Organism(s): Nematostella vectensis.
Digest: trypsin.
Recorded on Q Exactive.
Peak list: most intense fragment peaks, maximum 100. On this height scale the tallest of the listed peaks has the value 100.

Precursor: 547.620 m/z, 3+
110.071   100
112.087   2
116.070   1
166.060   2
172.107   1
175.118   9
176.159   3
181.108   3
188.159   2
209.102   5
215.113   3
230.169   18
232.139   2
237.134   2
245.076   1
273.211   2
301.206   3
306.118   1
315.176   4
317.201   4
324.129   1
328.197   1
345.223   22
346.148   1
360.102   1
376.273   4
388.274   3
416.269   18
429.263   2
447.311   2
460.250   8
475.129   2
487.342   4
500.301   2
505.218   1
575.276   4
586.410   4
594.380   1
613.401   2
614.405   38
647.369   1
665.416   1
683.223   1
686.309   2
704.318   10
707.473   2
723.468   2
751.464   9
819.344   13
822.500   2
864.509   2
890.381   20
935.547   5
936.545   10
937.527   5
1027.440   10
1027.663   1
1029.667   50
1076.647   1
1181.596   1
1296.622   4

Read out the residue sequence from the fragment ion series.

Since the precursor at m/z 547.620 has charge 3+, its neutral mass is 1639.838 Da.

From a start of water plus a proton (19.018), the y ions read from the C-terminal end:
y1 175.118: +156.100 = R
y2 232.139: +57.021 = G
y3 345.223: +113.084 = L/I
y4 460.250: +115.027 = D
y5 575.276: +115.026 = D
y6 704.318: +129.042 = E
y7 819.344: +115.026 = D
y8 890.381: +71.037 = A
y9 1027.440: +137.059 = H
Intact peptide (MH+) less the final y ion: 613.41 = unidentified residues

Beginning at a proton (1.007), read the b ions from the N-terminus:
b1 317.201: +316.194 = S with the terminal +229.16
b2 416.269: +99.068 = V
b4 614.405: +198.136 = maybe V + V
b5 751.464: +137.059 = H
b6 822.500: +71.036 = A
b7 937.527: +115.027 = D
b9 1181.596: +244.069 = a gap, perhaps D + E, or M(+15.99) + P
b10 1296.622: +115.026 = D
Spacing between the final b ion and MH+ minus water: 326.21 = unidentified residues

Putting the steps together: (+229.16)-SV[198.136]HADEDDLGR. This is not a full sequence. L is written for L/I.

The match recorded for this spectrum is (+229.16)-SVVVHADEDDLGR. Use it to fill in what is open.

198.136 Da is VV, whose residues add up to 198.137.
The peptide's calculated mass is 1639.837 Da.

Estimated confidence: confident
Interpreted peaks:
110.071 imm H
614.405 b4
345.223 y3
890.381 y8
230.169 intact tag
416.269 b2
819.344 y7
1027.440 y9
704.318 y6
175.118 y1
751.464 b5
460.250 y4
209.102 int HA
937.527 b7
487.342 a3
575.276 y5
317.201 b1
586.410 a4
1296.622 b10
215.113 y2-NH3
388.274 a2
181.108 int HA-CO
232.139 y2
112.087 imm R-NH3
686.309 y6-H2O
237.134 int VH
475.129 int DEDD
723.468 a5
822.500 b6
328.197 y3-NH3
324.129 int HAD
360.102 int DED
1181.596 b9
245.076 int DE
505.218 y9-H2O^2+